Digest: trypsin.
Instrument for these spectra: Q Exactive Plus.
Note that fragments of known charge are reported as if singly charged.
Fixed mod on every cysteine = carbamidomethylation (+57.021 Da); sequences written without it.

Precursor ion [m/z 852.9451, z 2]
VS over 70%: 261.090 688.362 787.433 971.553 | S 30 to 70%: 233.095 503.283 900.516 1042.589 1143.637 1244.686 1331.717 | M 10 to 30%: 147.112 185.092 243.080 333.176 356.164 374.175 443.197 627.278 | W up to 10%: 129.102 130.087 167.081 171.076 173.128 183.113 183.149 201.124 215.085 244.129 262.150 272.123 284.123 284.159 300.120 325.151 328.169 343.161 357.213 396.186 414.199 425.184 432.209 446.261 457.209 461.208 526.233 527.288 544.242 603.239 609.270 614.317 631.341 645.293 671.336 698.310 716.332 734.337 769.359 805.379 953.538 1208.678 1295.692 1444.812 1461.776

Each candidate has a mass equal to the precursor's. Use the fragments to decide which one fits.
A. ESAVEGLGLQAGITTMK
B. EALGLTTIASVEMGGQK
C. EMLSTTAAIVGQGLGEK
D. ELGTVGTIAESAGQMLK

C, which is EMLSTTAAIVGQGLGEK. In terms of matched b and y ions, the counts are 1 for A, 1 for B, 19 for C and 1 for D.

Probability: 99%
Matched peaks: y(1)-H2O 129.102, y(1)-NH3 130.087, y(1) 147.112, int. LS-CO 173.128, int. LS-H2O 183.113, int. LS 201.124, a(2) 233.095, b(2)-H2O 243.080, int. TAA 244.129, b(2) 261.090, y(3) 333.176, b(3)-H2O 356.164, int. TAAI 357.213, b(3) 374.175, b(4)-H2O 443.197, y(4) 446.261, b(4) 461.208, y(5) 503.283, b(5)-H2O 544.242, y(6)-NH3 614.317, y(6) 631.341, b(6)-H2O 645.293, y(7)-NH3 671.336, y(7) 688.362, b(7)-H2O 716.332, b(7) 734.337, y(8) 787.433, b(8) 805.379, y(9) 900.516, y(10)-H2O 953.538, y(10) 971.553, y(11) 1042.589, y(12) 1143.637, y(13) 1244.686, y(14) 1331.717, y(15) 1444.812